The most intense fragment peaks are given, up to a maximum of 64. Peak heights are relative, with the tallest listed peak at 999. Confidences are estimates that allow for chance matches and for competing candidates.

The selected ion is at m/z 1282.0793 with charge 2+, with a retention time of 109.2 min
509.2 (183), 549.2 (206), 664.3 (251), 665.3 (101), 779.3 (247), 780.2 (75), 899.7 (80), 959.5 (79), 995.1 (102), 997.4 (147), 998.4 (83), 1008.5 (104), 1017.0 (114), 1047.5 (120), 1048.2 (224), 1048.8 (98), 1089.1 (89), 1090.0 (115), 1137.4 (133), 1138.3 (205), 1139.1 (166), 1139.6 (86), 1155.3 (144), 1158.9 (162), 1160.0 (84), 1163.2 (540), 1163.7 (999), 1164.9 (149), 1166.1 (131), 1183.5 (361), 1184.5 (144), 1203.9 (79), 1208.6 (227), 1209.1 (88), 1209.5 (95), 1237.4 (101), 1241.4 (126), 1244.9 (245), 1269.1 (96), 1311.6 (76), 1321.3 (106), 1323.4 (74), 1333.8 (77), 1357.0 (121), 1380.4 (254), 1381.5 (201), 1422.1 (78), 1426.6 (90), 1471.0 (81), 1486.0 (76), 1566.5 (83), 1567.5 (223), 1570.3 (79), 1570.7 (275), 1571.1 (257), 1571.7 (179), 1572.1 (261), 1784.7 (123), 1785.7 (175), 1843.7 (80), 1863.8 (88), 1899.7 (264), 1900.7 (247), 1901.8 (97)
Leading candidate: (tmtpro)-GFPNNYWGWGGEDDDIFNR
How sure: 0.99
Runners-up: none
Modified residues: a TMTpro tag on the N-terminus | Chemical formula: C111[13C]7H156N28[15N]2O35 | Precursor error: -3.3 ppm | Intensity explained: 32% | Bond coverage: 9 of 18 | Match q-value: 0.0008 | Precursor neutral mass: 2562.144 Da | Termini: one end was not made by the enzyme
Peak annotations:
509.2 183 b2
549.2 206 y4
664.3 251 y5
665.3 101 y5 13C
779.3 247 y6
780.2 75 y6 13C
899.7 80 ?
959.5 79 ?
995.1 102 ?
997.4 147 b6
998.4 83 b6 13C
1008.5 104 ?
1017.0 114 ?
1047.5 120 ?
1048.2 224 ?
1048.8 98 ?
1089.1 89 ?
1090.0 115 ?
1137.4 133 y10
1138.3 205 ?
1139.1 166 ?
1139.6 86 ?
1155.3 144 ?
1158.9 162 ?
1160.0 84 ?
1163.2 540 ?
1163.7 999 ?
1164.9 149 ?
1166.1 131 ?
1183.5 361 b7
1184.5 144 b7 13C
1203.9 79 ?
1208.6 227 ?
1209.1 88 ?
1209.5 95 ?
1237.4 101 ?
1241.4 126 ?
1244.9 245 ?
1269.1 96 ?
1311.6 76 ?
1321.3 106 ?
1323.4 74 y11
1333.8 77 ?
1357.0 121 ?
1380.4 254 y12
1381.5 201 y12 13C
1422.1 78 ?
1426.6 90 b9
1471.0 81 ?
1486.0 76 ?
1566.5 83 y13
1567.5 223 ?
1570.3 79 ?
1570.7 275 ?
1571.1 257 ?
1571.7 179 ?
1572.1 261 ?
1784.7 123 b13
1785.7 175 ?
1843.7 80 y15
1863.8 88 ?
1899.7 264 b14
1900.7 247 b14 13C
1901.8 97 ?

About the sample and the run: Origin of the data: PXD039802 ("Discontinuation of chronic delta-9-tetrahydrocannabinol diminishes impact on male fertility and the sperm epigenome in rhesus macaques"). The sample was obtained from Macaca mulatta. The sample: run type: fraction series; material: seminal fluid; mixed conditions: pre-THC, moderate THC, heavy THC and post-discontinuation samples plus pooled reference. Peptides were generated by digestion with trypsin. The mass spectrometer was Orbitrap Fusion. Fragment masses are of low resolution, good to about 0.5 m/z.